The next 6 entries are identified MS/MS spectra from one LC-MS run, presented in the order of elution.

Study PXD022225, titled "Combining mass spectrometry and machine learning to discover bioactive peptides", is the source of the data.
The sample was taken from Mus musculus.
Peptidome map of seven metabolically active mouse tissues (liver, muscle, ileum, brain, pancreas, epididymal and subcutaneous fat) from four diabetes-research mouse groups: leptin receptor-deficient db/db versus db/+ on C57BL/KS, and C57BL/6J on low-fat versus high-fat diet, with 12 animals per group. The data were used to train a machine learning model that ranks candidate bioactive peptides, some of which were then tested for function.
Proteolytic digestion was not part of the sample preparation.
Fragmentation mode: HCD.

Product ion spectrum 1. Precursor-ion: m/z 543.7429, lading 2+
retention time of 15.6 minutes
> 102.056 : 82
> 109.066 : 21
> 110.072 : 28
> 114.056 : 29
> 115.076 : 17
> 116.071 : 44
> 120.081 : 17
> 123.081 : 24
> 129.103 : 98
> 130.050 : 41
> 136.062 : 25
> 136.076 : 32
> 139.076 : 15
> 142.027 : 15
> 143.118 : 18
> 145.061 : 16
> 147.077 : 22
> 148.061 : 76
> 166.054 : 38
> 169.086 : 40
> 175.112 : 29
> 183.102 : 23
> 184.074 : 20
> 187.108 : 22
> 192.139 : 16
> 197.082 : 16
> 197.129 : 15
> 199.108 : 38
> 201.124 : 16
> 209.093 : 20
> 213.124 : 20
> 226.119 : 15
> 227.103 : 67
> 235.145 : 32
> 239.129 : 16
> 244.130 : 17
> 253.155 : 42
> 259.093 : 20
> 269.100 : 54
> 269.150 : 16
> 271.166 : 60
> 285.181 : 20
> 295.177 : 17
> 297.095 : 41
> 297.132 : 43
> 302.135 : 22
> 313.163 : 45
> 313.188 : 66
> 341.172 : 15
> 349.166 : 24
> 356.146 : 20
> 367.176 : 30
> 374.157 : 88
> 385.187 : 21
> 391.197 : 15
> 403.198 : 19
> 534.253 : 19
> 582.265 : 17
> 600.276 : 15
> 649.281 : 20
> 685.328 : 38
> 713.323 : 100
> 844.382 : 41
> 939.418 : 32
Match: [Acetyl]-AEGGRAEPEE, probability 0.90
PTMs: acetylation on the N-terminus
Precursor mass error: +8.0 ppm
Observed mass: 1085.471 Da
Fragment annotation: immonium E = 102.056; b1 = 114.056; y1-H2O = 130.050; y1 = 148.061; y2-H2O = 259.093; y3-H2O = 356.146; y3 = 374.157; a7 = 685.328; b7 = 713.323; y8 = 844.382; b9 = 939.418

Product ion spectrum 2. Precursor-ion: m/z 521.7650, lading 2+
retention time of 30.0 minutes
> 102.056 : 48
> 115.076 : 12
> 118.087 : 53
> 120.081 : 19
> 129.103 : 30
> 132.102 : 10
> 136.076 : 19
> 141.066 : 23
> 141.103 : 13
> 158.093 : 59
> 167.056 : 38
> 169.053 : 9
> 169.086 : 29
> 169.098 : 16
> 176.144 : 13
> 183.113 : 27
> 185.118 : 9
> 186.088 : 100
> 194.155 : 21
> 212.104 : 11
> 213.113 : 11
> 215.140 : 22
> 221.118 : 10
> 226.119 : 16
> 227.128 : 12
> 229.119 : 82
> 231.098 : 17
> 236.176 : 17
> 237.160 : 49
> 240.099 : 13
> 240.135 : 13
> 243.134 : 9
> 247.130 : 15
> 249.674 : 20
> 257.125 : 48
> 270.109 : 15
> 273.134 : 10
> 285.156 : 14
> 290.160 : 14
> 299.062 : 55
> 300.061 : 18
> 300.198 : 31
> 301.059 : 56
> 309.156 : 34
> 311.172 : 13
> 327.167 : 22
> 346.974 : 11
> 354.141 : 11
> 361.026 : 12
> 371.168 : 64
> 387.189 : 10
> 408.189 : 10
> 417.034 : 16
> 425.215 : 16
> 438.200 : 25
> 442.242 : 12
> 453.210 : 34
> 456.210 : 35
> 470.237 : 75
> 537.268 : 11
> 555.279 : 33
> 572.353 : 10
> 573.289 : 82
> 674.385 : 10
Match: NAANVPAGTEV, probability 0.99
PTMs: none
Precursor mass error: +6.1 ppm
Observed mass: 1041.515 Da
Fragment annotation: immonium E = 102.056; y1 = 118.087; int PA-CO = 141.103; a2 = 158.093; int PA = 169.098; b2 = 186.088; int PAG = 226.119; y2-H2O = 229.119; int TE = 231.098; b3-NH3 = 240.099; y2 = 247.130; b3 = 257.125; int ANV = 285.156; int NVP = 311.172; int PAGT = 327.167; b4-NH3 = 354.141; b4 = 371.168; y4-H2O = 387.189; a5 = 442.242; b5-NH3 = 453.210; int PAGTE = 456.210; b5 = 470.237; y6-H2O = 555.279; y6 = 573.289

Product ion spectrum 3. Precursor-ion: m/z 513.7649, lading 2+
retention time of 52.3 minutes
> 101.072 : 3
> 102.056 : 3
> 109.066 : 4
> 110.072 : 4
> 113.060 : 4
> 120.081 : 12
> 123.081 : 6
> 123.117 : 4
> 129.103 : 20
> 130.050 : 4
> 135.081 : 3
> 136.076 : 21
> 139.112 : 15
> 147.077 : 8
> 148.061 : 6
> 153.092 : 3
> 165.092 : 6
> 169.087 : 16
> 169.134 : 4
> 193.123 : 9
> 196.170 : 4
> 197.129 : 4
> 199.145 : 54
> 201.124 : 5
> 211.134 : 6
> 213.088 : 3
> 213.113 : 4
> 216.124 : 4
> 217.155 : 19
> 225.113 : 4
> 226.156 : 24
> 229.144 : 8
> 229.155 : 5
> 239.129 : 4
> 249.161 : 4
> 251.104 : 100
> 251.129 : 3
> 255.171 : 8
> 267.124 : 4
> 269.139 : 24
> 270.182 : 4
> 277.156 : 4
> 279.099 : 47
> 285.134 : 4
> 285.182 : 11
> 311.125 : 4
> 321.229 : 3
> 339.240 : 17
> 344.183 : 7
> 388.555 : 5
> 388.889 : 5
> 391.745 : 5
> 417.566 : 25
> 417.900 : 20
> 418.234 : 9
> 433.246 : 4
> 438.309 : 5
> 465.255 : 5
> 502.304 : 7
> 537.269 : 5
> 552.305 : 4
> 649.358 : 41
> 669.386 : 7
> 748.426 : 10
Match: DYVPKLYE, probability 0.98
PTMs: none
Precursor mass error: +8.1 ppm
Observed mass: 1025.515 Da
Fragment annotation: immonium E = 102.056; y1-H2O = 130.050; immonium Y = 136.076; y1 = 148.061; a2 = 251.104; b2 = 279.099; y2 = 311.125; int PKL = 339.240; int VPKL = 438.309; int PKLY = 502.304; y4 = 552.305; y5 = 649.358; y6 = 748.426

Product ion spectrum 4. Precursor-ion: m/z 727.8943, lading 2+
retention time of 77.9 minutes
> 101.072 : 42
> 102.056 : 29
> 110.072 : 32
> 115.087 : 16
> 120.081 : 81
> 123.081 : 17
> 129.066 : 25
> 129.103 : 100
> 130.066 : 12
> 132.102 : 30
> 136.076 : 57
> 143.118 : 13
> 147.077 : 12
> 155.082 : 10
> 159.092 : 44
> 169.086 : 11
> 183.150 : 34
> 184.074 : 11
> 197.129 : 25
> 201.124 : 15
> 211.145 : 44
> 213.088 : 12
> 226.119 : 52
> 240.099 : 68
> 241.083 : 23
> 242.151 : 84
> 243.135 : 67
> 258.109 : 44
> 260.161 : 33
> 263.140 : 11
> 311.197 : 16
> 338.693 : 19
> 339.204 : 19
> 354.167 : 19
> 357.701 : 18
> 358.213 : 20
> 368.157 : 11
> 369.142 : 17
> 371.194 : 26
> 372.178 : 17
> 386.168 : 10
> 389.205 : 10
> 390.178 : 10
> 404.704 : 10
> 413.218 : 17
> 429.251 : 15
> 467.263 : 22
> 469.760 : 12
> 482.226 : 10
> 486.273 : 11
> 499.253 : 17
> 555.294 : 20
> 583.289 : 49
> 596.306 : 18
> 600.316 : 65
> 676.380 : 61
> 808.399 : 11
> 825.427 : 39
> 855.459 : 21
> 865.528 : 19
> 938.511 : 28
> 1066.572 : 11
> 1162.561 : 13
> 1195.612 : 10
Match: PLFAGNPQLQEQL, probability 0.99
PTMs: none
Precursor mass error: +12.0 ppm
Observed mass: 1453.774 Da
Fragment annotation: immonium Q = 101.072; immonium E = 102.056; immonium F = 120.081; y1 = 132.102; a2 = 183.150; b2 = 211.145; y2-H2O = 242.151; y2-NH3 = 243.135; y2 = 260.161; int PQL = 339.204; b3 = 358.213; int QEQ-H2O = 368.157; y3-H2O = 371.194; y3-NH3 = 372.178; int QEQ = 386.168; y3 = 389.205; int FAGN = 390.178; b4 = 429.251; int PQLQ = 467.263; b5 = 486.273; y4-H2O = 499.253; b6-NH3 = 583.289; int PQLQE = 596.306; b6 = 600.316; b8-NH3 = 808.399; b8 = 825.427; y7 = 855.459; b9 = 938.511; b10 = 1066.572; b11 = 1195.612

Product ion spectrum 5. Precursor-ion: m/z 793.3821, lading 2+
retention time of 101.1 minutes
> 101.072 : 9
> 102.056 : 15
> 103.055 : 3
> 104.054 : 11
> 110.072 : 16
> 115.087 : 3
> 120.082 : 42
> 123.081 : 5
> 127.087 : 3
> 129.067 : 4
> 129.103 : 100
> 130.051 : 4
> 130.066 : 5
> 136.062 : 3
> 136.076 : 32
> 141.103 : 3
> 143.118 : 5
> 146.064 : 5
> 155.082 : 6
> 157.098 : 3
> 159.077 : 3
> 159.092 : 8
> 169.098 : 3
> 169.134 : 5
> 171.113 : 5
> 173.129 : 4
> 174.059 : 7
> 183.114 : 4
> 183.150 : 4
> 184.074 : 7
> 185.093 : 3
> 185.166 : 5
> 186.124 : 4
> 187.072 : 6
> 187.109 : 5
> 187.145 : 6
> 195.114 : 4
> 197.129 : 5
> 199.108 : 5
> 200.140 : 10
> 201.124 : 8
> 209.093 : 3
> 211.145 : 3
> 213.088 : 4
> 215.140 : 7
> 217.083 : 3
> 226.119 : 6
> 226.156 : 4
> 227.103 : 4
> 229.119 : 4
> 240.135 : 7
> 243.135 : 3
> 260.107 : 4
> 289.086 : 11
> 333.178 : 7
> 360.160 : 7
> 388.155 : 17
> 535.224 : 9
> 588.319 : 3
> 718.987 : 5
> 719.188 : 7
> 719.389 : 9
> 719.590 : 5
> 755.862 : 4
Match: [Acetyl]-MDVFMKGLSMAKEG, probability 0.90
PTMs: acetylation on the N-terminus
Precursor mass error: +9.2 ppm
Observed mass: 1584.750 Da
Fragment annotation: immonium E = 102.056; immonium M = 104.054; immonium F = 120.082; a1 = 146.064; b1 = 174.059; y2-H2O = 187.072; b2 = 289.086; y3 = 333.178; a3 = 360.160; b3 = 388.155; b4 = 535.224; b13²⁺ = 755.862

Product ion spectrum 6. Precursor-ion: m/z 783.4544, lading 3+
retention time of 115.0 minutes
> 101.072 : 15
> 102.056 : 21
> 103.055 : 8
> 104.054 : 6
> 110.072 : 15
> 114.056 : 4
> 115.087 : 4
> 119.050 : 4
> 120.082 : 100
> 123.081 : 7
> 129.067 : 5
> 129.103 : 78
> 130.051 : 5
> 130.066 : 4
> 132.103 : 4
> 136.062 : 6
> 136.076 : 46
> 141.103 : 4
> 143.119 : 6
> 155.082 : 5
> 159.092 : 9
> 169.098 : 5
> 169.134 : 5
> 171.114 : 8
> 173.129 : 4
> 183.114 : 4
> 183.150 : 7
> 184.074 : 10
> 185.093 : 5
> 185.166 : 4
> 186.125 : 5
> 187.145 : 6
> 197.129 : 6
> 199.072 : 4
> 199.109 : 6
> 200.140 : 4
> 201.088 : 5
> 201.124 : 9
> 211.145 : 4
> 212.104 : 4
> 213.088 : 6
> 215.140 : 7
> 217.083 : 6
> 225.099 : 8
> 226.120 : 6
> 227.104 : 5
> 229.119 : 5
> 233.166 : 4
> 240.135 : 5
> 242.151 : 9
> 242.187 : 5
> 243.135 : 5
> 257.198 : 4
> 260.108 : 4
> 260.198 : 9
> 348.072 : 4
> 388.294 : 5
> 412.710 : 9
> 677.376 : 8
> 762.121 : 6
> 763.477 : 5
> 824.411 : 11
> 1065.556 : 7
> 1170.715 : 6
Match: [Gln->pyro-Glu]-QLRAPGAM[Oxidation]LQIEALQEVLKKL, probability 0.90
PTMs: cyclisation to pyroglutamate on the N-terminus and oxidation on M8
Precursor mass error: +4.9 ppm
Observed mass: 2347.341 Da
Fragment annotation: immonium Q = 101.072; immonium E = 102.056; immonium M = 104.054; y1 = 132.103; a2 = 197.129; y2-H2O = 242.187; y2 = 260.198; y3 = 388.294; b8²⁺ = 412.710; b7 = 677.376; precursor-CH4SO³⁺ = 762.121; b8 = 824.411; b10 = 1065.556; y10 = 1170.715